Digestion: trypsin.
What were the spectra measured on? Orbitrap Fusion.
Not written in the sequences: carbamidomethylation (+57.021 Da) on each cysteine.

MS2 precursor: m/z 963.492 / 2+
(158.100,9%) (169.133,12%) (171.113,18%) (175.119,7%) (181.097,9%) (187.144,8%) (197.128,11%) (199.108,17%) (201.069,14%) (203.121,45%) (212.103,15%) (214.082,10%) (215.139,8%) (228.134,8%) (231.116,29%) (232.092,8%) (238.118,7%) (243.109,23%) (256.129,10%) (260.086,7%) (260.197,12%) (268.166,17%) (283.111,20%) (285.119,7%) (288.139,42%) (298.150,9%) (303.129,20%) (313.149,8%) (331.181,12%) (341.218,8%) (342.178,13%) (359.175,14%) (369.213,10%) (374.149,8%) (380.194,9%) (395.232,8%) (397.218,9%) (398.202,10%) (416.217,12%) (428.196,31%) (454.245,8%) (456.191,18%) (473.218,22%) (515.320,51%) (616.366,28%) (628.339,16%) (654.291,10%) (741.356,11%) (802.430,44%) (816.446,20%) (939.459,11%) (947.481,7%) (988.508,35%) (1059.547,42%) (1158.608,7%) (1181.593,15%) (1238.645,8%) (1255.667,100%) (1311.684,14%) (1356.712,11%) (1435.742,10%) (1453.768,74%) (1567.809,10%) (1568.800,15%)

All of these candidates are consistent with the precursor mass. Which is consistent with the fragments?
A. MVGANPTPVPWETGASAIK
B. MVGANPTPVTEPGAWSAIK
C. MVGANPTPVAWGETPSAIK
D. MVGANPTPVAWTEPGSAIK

MVGANPTPVAWGETPSAIK (C). b and y ions matched to peaks: 12 for A, 12 for B, 16 for C and 14 for D.

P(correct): 99%
Assigned peaks:
| m/z | ion |
|---|---|
| 260.197 | y_2 +IK |
| 515.320 | y_5 +PSA |
| 616.366 | y_6 +T |
| 802.430 | y_8 +GE |
| 988.508 | y_9 +W |
| 1059.547 | y_10 +A |
| 1158.608 | y_11 +V |
| 1255.667 | y_12 +P |
| 628.339 | y_12++ |
| 1356.712 | y_13 +T |
| 1453.768 | y_14 +P |
| 1567.809 | y_15 +N |
| 231.116 | b_2 +MV |
| 288.139 | b_3 +G |
| 359.175 | b_4 +A |
| 473.218 | b_5 +N |
| 1238.645 | y_12-NH3 |
| 456.191 | b_5-NH3 |
| 654.291 | b_7-NH3 |
| 203.121 | a_2 |
| 331.181 | a_4 |
| 169.133 | int. PV-CO |
| 171.113 | int. VA |
| 181.097 | int. PT-H2O |
| 197.128 | int. PV |
| 199.108 | int. PT |
| 212.103 | int. NP |
| 228.134 | int. VGA |
| 238.118 | int. PSA-H2O |
| 243.109 | int. GAN |
| 256.129 | int. PSA |
| 268.166 | int. PVA |
| 313.149 | int. NPT |
| 342.178 | int. VGAN |
| 369.213 | int. TPVA |
| 454.245 | int. PVAW |
| 1568.800 | y_15 isotope |
Likely interfering peptide: SSGALVGLYQDGKTEMAPHMPTSEAALK [z=3] - b_3 232.092, b_4 303.129, b_5 416.217, y_8 816.446, y_9 947.481, y_11 1181.593